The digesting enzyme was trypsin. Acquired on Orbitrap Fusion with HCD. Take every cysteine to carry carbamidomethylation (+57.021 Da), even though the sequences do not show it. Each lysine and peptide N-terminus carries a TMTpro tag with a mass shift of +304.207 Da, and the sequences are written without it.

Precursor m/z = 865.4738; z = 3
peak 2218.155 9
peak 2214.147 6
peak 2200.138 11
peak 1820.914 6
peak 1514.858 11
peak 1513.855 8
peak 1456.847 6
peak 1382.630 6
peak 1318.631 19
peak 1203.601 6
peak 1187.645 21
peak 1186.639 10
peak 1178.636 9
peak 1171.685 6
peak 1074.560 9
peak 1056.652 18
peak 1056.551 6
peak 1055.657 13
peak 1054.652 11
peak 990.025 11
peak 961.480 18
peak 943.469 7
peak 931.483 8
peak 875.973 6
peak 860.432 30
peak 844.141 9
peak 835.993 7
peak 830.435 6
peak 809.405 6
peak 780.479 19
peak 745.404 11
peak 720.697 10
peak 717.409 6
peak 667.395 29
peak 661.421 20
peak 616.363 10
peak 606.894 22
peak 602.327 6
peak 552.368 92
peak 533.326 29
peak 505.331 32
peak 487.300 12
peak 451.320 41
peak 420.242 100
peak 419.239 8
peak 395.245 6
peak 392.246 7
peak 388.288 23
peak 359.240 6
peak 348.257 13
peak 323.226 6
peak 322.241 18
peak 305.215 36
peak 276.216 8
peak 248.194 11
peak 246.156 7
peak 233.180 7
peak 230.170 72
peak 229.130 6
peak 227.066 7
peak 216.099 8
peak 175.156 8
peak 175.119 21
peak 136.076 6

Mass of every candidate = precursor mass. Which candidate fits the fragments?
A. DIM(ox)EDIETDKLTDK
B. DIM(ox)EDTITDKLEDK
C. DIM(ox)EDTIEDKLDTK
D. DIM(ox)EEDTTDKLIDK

Option C, DIM(ox)EDTIEDKLDTK. In terms of matched b and y ions, the counts are 9 for A, 6 for B, 11 for C and 4 for D.

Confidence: 99%
What each peak is:
| m/z | ion |
|---|---|
| 420.24 | b1 |
| 552.37 | y2 |
| 451.32 | y1 |
| 305.22 | intact tag |
| 505.33 | a2 |
| 860.43 | b5-CH4SO |
| 533.33 | b2 |
| 667.40 | y3 |
| 606.89 | y5^2 |
| 661.42 | internal DKL |
| 780.48 | y4 |
| 1318.63 | b9-CH4SO |
| 961.48 | b6-CH4SO |
| 745.40 | b4-CH4SO |
| 616.36 | b3-CH4SO |
| 1074.56 | b7-CH4SO |
| 844.14 | precursor-CH4SO^3 |
| 392.25 | a1 |
| 835.99 | y9^2 |
| 809.41 | b4 |
| 1456.85 | y7 |
| 1203.60 | b8-CH4SO |
| 1382.63 | b9 |